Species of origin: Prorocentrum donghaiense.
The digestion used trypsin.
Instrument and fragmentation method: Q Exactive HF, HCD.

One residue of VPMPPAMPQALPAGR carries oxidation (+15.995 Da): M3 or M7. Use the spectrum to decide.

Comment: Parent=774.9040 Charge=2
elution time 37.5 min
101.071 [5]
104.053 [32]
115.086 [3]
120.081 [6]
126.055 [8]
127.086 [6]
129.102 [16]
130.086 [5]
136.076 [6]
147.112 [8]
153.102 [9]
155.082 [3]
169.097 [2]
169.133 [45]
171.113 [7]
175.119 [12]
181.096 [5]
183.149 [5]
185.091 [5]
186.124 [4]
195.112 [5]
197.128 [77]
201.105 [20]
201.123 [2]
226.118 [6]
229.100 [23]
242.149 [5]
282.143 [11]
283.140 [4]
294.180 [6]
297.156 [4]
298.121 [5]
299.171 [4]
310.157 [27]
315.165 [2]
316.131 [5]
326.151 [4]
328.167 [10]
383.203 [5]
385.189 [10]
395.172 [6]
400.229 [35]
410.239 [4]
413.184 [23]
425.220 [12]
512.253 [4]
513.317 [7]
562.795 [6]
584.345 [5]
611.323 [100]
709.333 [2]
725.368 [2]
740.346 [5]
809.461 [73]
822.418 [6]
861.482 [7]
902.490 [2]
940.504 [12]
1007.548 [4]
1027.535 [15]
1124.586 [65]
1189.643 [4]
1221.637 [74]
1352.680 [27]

The modification is located at M7, i.e. VPMPPAM(+15.99)PQALPAGR. The site that agrees with y12^2 at 611.323, y11 at 1124.586 and y12 at 1221.637 is M7 and not M3.

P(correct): 99%
Interpreted peaks:
175.119	y1
400.229	y4
513.317	y5
584.345	y6
809.461	y8
1027.535	y10
1124.586	y11
562.795	y11^2
1221.637	y12
611.323	y12^2
1352.680	y13
725.368	y14^2
197.128	b2
328.167	b3
425.220	b4
740.346	b7
383.203	y4-NH3
310.157	b3-H2O
169.133	a2
169.097	internal PA
195.112	internal PP
201.105	internal PM-CO
226.118	internal PQ
229.100	internal PM
297.156	internal PQA
316.131	internal PAM(+15.99)
326.151	internal PMP
410.239	internal PQAL
413.184	internal PPAM(+15.99)
101.071	imm(Q)
104.053	imm(M)